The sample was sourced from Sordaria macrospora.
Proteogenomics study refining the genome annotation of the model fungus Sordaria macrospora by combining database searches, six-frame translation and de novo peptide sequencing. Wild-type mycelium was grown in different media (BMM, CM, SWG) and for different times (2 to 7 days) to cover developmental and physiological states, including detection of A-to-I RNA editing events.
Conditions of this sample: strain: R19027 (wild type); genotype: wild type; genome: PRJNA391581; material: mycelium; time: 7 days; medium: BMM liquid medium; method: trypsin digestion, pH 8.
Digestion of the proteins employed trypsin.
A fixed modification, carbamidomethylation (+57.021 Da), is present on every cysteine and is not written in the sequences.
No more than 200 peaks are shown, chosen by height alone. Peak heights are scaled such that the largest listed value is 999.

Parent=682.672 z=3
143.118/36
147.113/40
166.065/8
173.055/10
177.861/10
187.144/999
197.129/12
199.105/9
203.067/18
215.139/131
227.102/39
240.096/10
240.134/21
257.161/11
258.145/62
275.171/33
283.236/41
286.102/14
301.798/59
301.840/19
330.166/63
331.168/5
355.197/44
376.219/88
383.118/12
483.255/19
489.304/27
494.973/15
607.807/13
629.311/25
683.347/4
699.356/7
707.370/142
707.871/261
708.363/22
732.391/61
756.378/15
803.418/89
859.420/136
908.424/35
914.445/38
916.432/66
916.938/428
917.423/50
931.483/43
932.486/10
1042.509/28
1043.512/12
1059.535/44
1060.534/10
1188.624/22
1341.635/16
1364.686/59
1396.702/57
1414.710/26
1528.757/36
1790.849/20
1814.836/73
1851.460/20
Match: TIDSTDPEKQQANELTQK 99%
Molecular formula: C84H140N24O35; Calculated mass: 2044.9913 Da; Share of listed intensity explained: 61%; Backbone bonds with an ion: 12 of 17; Source protein: Major facilitator superfamily (MFS) profile domain-containing protein (SMACR_09281, A0A8S8ZHB8); Neutral mass: 2044.994 Da; Residues the ladder does not order: T1-I2, S4-T5, P7-K9, N13-E14
Explained peaks: 147.113 = y1; 187.144 = a2; 197.129 = b2-H2O; 199.105 = internal PE-CO; 203.067 = internal DS; 215.139 = b2; 227.102 = internal PE; 257.161 = y2-H2O; 258.145 = y2-NH3; 275.171 = y2; 330.166 = b3; 331.168 = b3+i; 355.197 = internal PEK; 376.219 = y3; 483.255 = internal PEKQ; 489.304 = y4; 707.370 = y12²⁺; 732.391 = y6; 803.418 = y7; 916.432 = y16²⁺; 931.483 = y8; 932.486 = y8+i; 1042.509 = y9-NH3; 1043.512 = y9-NH3+i; 1059.535 = y9; 1060.534 = y9+i; 1396.702 = y12-NH3; 1528.757 = y13; 1814.836 = y16-NH3